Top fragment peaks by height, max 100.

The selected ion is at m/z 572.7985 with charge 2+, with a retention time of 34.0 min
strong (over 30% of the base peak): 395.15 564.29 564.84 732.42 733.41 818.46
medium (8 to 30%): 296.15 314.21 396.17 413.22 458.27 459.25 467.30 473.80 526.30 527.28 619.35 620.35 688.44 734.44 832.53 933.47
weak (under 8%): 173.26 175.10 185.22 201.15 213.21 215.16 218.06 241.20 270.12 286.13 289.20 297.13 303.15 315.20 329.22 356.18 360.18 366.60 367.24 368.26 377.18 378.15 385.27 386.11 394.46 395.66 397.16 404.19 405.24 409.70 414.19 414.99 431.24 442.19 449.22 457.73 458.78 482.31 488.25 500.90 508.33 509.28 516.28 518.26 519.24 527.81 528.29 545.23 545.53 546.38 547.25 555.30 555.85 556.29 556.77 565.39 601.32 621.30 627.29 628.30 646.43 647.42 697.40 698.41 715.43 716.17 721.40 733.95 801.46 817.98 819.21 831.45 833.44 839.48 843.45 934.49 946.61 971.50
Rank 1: DPTVITNTQR
Confidence: confident
Monoisotopic mass: 1143.5884 Da; Explained intensity: 26%; Bonds covered: 7 of 9
Marked peaks: 564.29 [parent-H2O++], 395.15 [b4-H2O], 732.42 [y6], 619.35 [y5], 413.22 [b4], 296.15 [b3-H2O], 314.21 [b3], 526.30 [b5], 213.21 [b2], 518.26 [y4], 715.43 [y6-NH3], 404.19 [y3], 175.10 [y1], 385.27 [a4], 831.45 [y7], 627.29 [b6]

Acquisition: Species of origin: Prymnesium parvum. Sample conditions: strain: 12B1; material: lyophilized cell pellet; extract: tryptic peptides (urea/SDS lysate). Protein cleavage by trypsin. Acquisition: CID on Orbitrap Fusion. Fragment masses are of low resolution, good to about 0.5 m/z.